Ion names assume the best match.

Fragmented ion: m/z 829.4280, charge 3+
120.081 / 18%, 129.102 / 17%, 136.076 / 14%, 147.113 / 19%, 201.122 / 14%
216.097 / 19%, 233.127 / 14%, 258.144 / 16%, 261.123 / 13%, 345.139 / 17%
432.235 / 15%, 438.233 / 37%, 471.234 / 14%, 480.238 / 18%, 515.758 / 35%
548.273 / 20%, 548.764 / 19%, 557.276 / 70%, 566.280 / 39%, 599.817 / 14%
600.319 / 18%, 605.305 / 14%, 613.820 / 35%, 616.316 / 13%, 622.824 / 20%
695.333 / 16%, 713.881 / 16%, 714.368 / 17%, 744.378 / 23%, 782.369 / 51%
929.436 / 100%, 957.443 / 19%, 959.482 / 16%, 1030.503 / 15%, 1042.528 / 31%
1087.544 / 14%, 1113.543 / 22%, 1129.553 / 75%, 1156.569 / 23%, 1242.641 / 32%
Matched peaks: 147.113 is y1 +K; 438.233 is y3 +YQ; 695.333 is y5 +QE; 782.369 is y6 +S; 929.436 is y7 +F; 1042.528 is y8 +I; 1129.553 is y9 +S; 1242.641 is y10 +L; 432.235 is b3 +QRF; 616.316 is b5 +PS; 744.378 is b6 +Q; 480.238 is b8(2+) +SQ; 1030.503 is b9 +A; 515.758 is b9(2+); 566.280 is b10(2+) +T; 622.824 is b11(2+) +L; 129.102 is y1-H2O; 258.144 is y2-NH3; 471.234 is b8-H2O(2+); 1113.543 is b10-H2O; 557.276 is b10-H2O(2+); 613.820 is b11-H2O(2+); 713.881 is b13-H2O(2+); 714.368 is b13-NH3(2+); 201.122 is int. LS; 216.097 is int. SQ; 345.139 is int. SQE; 120.081 is imm F; 136.076 is imm Y
Plausible peptides:
* QRFPSQSQATLLSIFSQEYQK (prob. 0.99)
Modifications: none
Formula: C111H172N30O35
Mass error: +0.8 ppm
Share of listed intensity explained: 82%
Cleavages seen: 14 of 20
Observed mass: 2485.262 Da
Order taken from the database: Q1-F3, P4-S5, S7-Q8, Q17-E18, Y19-Q20

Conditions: Experimental condition: run type: standard. The fragments were produced by HCD. Source: synthetic peptides.